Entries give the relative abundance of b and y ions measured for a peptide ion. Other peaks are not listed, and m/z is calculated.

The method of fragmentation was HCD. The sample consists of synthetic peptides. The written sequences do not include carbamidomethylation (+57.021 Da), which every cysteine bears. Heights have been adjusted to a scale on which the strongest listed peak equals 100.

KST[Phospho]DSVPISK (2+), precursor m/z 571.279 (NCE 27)
(1013.455 24%) [y9]
(995.445 8%) [b9]
(908.412 39%) [b8]
(745.409 41%) [y7]
(698.276 48%) [b6]
(630.382 24%) [y6]
(543.350 11%) [y5]
(512.175 18%) [b4]
(498.226 6%) [b9^2]
(444.282 100%) [y4]
(398.168 10%) [b7^2]
(397.148 7%) [b3]
(234.145 73%) [y2]
(216.134 38%) [b2]
(147.113 38%) [y1]

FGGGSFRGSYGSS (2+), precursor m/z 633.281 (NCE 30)
(1160.512 14%) [b12]
(1118.486 100%) [y12]
(1073.480 53%) [b11]
(1061.465 73%) [y11]
(1016.458 50%) [b10]
(947.422 23%) [y9]
(860.390 24%) [y8]
(853.395 27%) [b9]
(713.321 13%) [y7]
(709.342 12%) [b7]
(580.760 14%) [b12^2]
(537.244 8%) [b11^2]
(406.172 5%) [b5]
(262.119 20%) [b3]
(250.103 10%) [y3]
(205.097 66%) [b2]
(193.082 54%) [y2]
(106.050 29%) [y1]

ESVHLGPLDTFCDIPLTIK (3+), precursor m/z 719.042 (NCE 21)
(1584.736 2%) [b14]
(1471.652 2%) [b13]
(1322.666 2%) [y11]
(1207.639 3%) [y10]
(1196.595 20%) [b11]
(1106.591 17%) [y9]
(1049.526 29%) [b10]
(1005.006 1%) [b18^2]
(959.523 100%) [y8]
(948.479 24%) [b9]
(897.940 4%) [b16^2]
(833.452 10%) [b8]
(799.492 59%) [y7]
(795.416 2%) [y14^2]
(792.872 19%) [b14^2]
(766.905 5%) [y13^2]
(736.330 33%) [b13^2]
(684.465 21%) [y6]
(678.816 17%) [b12^2]
(661.837 4%) [y11^2]
(623.315 3%) [b6]
(604.323 15%) [y10^2]
(598.801 18%) [b11^2]
(571.381 76%) [y5]
(566.293 5%) [b5]
(553.799 35%) [y9^2]
(525.267 28%) [b10^2]
(480.265 45%) [y8^2]
(474.743 5%) [b9^2]
(474.329 2%) [y4]
(453.209 2%) [b4]
(417.229 2%) [b8^2]
(361.245 9%) [y3]
(286.194 3%) [y5^2]
(260.197 8%) [y2]
(217.082 2%) [b2]
(147.113 8%) [y1]

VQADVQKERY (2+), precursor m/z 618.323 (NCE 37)
(1136.569 9%) [y9]
(1008.511 100%) [y8]
(937.474 33%) [y7]
(822.447 44%) [y6]
(723.378 30%) [y5]
(595.320 19%) [y4]
(568.788 7%) [y9^2]
(504.759 5%) [y8^2]
(469.241 4%) [y7^2]
(467.225 10%) [y3]
(414.198 8%) [b4]
(411.727 4%) [y6^2]
(362.193 1%) [y5^2]
(338.182 13%) [y2]
(299.171 5%) [b3]
(228.134 39%) [b2]

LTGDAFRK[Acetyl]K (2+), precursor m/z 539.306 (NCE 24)
(931.500 5%) [b8]
(863.473 31%) [y7]
(806.452 3%) [y6]
(691.425 13%) [y5]
(620.388 7%) [y4]
(482.764 51%) [y8^2]
(473.319 3%) [y3]
(466.253 2%) [b8^2]
(458.225 2%) [b5]
(432.240 29%) [y7^2]
(403.730 2%) [y6^2]
(387.187 7%) [b4]
(346.216 3%) [y5^2]
(317.218 2%) [y2]
(215.139 100%) [b2]
(147.113 8%) [y1]

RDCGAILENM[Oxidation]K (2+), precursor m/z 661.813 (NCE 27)
(1176.514 20%) [b10]
(1029.478 60%) [b9]
(915.435 100%) [b8]
(786.393 80%) [b7]
(673.309 80%) [b6]
(650.318 40%) [y5]
(588.760 20%) [b10^2]
(537.234 20%) [y4]
(408.191 60%) [y3]
(294.148 40%) [y2]
(272.135 20%) [b2]
(147.113 20%) [y1]

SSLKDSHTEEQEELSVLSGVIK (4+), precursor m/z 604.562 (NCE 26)
(915.587 11%) [y9]
(900.418 6%) [b16^2]
(899.465 2%) [y16^2]
(850.884 20%) [b15^2]
(807.368 30%) [b14^2]
(802.503 54%) [y8]
(755.368 2%) [b7]
(750.826 100%) [b13^2]
(715.471 28%) [y7]
(686.305 39%) [b12^2]
(667.320 2%) [b18^3]
(621.784 21%) [b11^2]
(616.403 78%) [y6]
(567.592 11%) [b15^3]
(557.754 5%) [b10^2]
(538.581 2%) [b14^3]
(531.277 4%) [b5]
(503.319 38%) [y5]
(500.886 6%) [b13^3]
(458.297 2%) [y9^2]
(457.872 2%) [b12^3]
(416.287 12%) [y4]
(401.755 4%) [y8^2]
(358.239 2%) [y7^2]
(308.705 3%) [y6^2]
(260.197 6%) [y2]
(147.113 7%) [y1]

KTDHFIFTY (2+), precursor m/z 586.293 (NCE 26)
(1043.483 3%) [y8]
(990.504 25%) [b8]
(942.436 1%) [y7]
(889.457 59%) [b7]
(827.409 2%) [y6]
(742.388 52%) [b6]
(690.350 2%) [y5]
(629.304 20%) [b5]
(543.281 2%) [y4]
(495.756 100%) [b8^2]
(482.236 14%) [b4]
(445.232 39%) [b7^2]
(430.197 20%) [y3]
(371.698 11%) [b6^2]
(345.177 3%) [b3]
(315.156 3%) [b5^2]
(283.129 86%) [y2]
(182.081 45%) [y1]

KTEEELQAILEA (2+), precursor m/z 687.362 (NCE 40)
(1042.542 31%) [b9]
(929.457 100%) [b8]
(858.420 50%) [b7]
(730.362 62%) [b6]
(617.278 57%) [b5]
(488.235 9%) [b4]
(465.232 10%) [b8^2]
(429.714 16%) [b7^2]
(365.685 10%) [b6^2]
(359.193 7%) [b3]
(332.182 12%) [y3]
(230.150 3%) [b2]
(219.098 14%) [y2]